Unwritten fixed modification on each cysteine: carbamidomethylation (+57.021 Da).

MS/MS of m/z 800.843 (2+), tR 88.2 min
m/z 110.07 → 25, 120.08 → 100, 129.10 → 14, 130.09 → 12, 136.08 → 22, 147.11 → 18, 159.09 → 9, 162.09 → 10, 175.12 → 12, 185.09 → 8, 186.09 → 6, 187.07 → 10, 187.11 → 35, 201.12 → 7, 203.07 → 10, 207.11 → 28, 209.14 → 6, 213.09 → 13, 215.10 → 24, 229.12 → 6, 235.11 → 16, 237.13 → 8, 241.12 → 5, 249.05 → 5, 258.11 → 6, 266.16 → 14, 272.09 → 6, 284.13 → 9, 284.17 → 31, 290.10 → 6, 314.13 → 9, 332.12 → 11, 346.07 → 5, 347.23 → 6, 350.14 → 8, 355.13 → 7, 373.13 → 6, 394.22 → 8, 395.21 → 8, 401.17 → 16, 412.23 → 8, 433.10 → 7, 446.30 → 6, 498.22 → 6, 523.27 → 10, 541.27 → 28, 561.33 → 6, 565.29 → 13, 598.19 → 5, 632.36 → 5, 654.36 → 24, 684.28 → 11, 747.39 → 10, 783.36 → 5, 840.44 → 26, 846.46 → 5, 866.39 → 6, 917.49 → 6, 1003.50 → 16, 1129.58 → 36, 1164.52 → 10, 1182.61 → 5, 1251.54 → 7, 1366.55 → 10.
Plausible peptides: no peptide assigned

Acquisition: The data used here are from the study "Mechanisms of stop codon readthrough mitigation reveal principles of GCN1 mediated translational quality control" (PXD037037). Species listed for the study: Caenorhabditis elegans and Homo sapiens. Protein digestion was performed with trypsin. The instrument was Q Exactive HF, and the fragmentation method was HCD.